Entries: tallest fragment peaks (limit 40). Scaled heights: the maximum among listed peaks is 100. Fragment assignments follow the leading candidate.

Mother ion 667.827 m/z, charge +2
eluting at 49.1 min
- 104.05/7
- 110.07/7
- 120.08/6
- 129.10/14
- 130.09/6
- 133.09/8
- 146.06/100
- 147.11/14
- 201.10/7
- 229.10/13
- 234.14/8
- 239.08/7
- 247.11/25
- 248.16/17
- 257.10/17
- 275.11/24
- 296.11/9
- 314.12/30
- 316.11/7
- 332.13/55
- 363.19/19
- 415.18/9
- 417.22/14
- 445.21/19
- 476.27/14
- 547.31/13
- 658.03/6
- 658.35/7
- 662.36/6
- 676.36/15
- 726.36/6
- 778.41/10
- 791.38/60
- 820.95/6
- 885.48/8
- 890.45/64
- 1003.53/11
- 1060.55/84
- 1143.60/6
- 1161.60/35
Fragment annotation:
104.05  imm M
129.10  y1-18
130.09  y1-17
146.06  a1
147.11  y1
247.11  a2
248.16  y2
257.10  b2-18
275.11  b2
314.12  b3-18
316.11  internal DEA
332.13  b3
363.19  y3
415.18  internal VDEA
417.22  a4
445.21  b4
476.27  y4
547.31  y5
658.35  y6-18
676.36  y6
791.38  y7
890.45  y8
1003.53  y9
1060.55  y10
1143.60  y11-18
1161.60  y11
Best hit: [Acetyl]-MTGLVDEAIDTK
ID confidence: 99%
Modified residues: acetylation on the N-terminus | Molecular formula: C56H95N13O22S | Calculated monoisotopic mass: 1333.6435 Da | Matched intensity: 87% | Bonds covered: 11 of 11 | From protein: Vinculin (VCL, P18206) | Location: 709-720 | Observed mass: 1333.639 Da | Order not fixed by the main ion series: none

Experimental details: Material from Homo sapiens was analysed. The proteins underwent trypsin digestion. Fragmentation used: HCD.